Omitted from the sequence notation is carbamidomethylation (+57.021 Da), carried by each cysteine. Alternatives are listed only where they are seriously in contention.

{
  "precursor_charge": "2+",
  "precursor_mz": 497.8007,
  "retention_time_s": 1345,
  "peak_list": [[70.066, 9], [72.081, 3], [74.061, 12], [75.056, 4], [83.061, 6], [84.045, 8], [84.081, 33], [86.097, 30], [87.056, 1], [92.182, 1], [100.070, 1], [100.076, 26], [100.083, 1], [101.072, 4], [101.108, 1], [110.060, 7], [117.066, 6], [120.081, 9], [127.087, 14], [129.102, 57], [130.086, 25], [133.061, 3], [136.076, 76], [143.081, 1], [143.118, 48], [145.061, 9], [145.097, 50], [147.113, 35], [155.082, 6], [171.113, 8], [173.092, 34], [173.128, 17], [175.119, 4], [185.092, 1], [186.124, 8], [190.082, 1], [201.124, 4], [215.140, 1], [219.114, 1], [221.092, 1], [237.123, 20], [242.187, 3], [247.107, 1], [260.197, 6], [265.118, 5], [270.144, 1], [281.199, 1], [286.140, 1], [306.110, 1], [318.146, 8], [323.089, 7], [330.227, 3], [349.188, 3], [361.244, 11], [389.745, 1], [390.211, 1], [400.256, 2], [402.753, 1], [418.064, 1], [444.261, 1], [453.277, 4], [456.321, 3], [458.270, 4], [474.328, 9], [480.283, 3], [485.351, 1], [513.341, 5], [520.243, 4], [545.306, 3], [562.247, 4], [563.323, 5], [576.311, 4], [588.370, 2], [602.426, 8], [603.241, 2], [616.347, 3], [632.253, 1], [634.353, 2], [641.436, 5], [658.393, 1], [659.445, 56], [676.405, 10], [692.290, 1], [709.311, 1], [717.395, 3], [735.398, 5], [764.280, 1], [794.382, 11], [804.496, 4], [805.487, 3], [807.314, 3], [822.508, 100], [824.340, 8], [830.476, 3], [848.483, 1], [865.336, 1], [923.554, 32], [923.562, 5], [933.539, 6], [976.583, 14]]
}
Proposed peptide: ATYGKLTLK
Confidence: secure
Modified residues: none | Calculated mass: 993.5859 Da | Error: +1.0 ppm | Intensity explained: 68% | Cleavages seen: 8 of 8 | Protein: Green fluorescent protein (GFP, P42212) | Taxon: Aequorea victoria | Measured neutral mass: 993.587 Da | Peptide ends: one end was not made by the enzyme | Order not shown by the fragments: none
Peak annotations:
m/z 74.06: immonium T
m/z 84.08: immonium K-NH3
m/z 86.10: immonium L/I
m/z 101.11: immonium K
m/z 129.10: y_1-H2O+
m/z 130.09: y_1-NH3+
m/z 136.08: immonium Y
m/z 145.10: a_2+
m/z 147.11: y_1+
m/z 155.08: b_2-H2O+
m/z 173.09: b_2+
m/z 186.12: int. GK
m/z 215.14: int. LT
m/z 221.09: int. YG
m/z 237.12: int. TY-CO
m/z 242.19: y_2-H2O+
m/z 247.11: int. TY-H2O
m/z 260.20: y_2+
m/z 265.12: int. TY
m/z 318.15: b_3-H2O+
m/z 330.23: y_6++
m/z 349.19: int. YGK
m/z 361.24: y_3+
m/z 400.26: int. GKLT
m/z 402.75: y_7-H2O++
m/z 453.28: y_8-H2O++
m/z 456.32: y_4-H2O+
m/z 474.33: y_4+
m/z 602.43: y_5+
m/z 616.35: b_6-H2O+
m/z 634.35: b_6+
m/z 641.44: y_6-H2O+
m/z 659.45: y_6+
m/z 717.40: b_7-H2O+
m/z 735.40: b_7+
m/z 804.50: y_7-H2O+
m/z 805.49: y_7-NH3+
m/z 822.51: y_7+
m/z 830.48: b_8-H2O+
m/z 848.48: b_8+
m/z 923.55: y_8+

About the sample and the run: Sample from Homo sapiens. The protease used was trypsin. Which instrument and fragmentation? Q Exactive and HCD.